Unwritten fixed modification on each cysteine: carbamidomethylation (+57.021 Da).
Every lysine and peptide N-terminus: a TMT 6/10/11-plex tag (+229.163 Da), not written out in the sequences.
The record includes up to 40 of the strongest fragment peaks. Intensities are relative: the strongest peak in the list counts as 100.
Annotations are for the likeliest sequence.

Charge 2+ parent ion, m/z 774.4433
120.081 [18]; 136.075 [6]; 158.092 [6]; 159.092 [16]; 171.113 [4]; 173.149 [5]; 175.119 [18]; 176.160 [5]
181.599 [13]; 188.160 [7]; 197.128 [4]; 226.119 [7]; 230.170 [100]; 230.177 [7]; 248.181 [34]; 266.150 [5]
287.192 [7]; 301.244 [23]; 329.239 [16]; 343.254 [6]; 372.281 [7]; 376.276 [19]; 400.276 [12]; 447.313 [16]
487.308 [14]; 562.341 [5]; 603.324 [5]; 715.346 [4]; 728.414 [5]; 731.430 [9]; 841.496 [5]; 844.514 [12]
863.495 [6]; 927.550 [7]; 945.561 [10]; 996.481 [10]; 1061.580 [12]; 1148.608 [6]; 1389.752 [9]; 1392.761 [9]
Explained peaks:
- F immonium, 120.08
- y1-NH3, 158.09
- W immonium, 159.09
- y1, 175.12
- intact tag, 230.17
- b1, 287.19
- a2, 372.28
- b2, 400.28
- b3, 487.31
- y4, 603.32
- b5, 731.43
- b6, 844.51
- b7-H2O, 927.55
- b7, 945.56
- y8, 1061.58
- y9, 1148.61
Assignment: GLSPFLTWLER - 99%
Modifications: only the fixed ones
Precursor mass error: +0.6 ppm
Intensity explained: 53%
Organism: Rattus norvegicus
Order not fixed by the main ion series: P4-F5, W8-E10

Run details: Taxonomy: Rattus norvegicus. Enzyme: trypsin. Instrument used: Orbitrap Fusion. Fragmentation used: HCD.